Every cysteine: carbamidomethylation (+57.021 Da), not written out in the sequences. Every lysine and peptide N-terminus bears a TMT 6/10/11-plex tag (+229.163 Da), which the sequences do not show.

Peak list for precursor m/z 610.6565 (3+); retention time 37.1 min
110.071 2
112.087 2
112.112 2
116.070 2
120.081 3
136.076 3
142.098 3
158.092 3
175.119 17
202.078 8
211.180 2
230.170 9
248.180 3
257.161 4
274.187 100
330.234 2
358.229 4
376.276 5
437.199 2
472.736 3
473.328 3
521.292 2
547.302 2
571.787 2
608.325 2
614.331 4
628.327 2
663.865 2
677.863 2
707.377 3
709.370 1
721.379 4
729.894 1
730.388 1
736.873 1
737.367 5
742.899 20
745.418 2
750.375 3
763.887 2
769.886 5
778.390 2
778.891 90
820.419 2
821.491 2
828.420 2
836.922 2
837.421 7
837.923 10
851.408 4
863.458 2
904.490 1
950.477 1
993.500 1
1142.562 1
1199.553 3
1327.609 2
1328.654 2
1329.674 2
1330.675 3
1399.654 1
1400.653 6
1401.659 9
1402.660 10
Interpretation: no reliable match
Neutral mass: 1828.948 Da

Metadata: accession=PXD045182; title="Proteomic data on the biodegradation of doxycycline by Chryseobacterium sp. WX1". Source organism: Chryseobacterium sp. P567. The sample: strain: WX1; material: cells; time: 24 h; medium: doxycycline degradation medium. Proteins were subjected to digestion with trypsin. Instrument = Orbitrap Exploris 480; fragmentation = HCD.